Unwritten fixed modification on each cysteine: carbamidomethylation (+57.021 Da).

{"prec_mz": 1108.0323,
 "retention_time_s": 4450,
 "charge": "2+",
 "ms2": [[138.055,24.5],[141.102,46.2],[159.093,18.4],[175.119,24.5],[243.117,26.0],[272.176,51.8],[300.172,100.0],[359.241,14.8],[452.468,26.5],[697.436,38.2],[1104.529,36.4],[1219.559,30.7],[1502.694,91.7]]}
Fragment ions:
| m/z | ion |
|---|---|
| 175.119 | y1 |
| 359.241 | y3 |
| 697.436 | y6 |
| 1104.529 | y9 |
| 1219.559 | y10 |
| 1502.694 | y12 |
| 300.172 | b2 |
| 272.176 | a2 |
| 159.093 | W immonium |
Interpretation: LWLEGNPWDCSCPLQALR
P(correct): 0.90
PTMs: only the fixed ones
Theoretical neutral mass: 2214.0350 Da
Matched intensity: 77%
Cleavages seen: 7 of 17
Source protein: Insulin-like growth factor-binding protein complex acid labile subunit (IGFALS, A0A3Q2LBE4)
Protein positions: 769-786
Species: Equus caballus
Order taken from the database: L1-W2, L3-N6, P7-W8, C10-C12, P13-Q15, A16-L17

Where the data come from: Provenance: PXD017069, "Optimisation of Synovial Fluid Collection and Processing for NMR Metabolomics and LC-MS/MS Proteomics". The sample analysed here came from Equus caballus. Hyaluronidase treatment, centrifugation and filtration; optional ProteoMiner enrichment; RapiGest, DTT/iodoacetamide, optional Lys-C then trypsin digestion; nanoLC C18 (30-90 min gradient) on Q Exactive HF, positive-mode data-dependent top-10 HCD. The sample: material: synovial fluid; digestion: Lys-C then trypsin. The proteins had been digested by trypsin.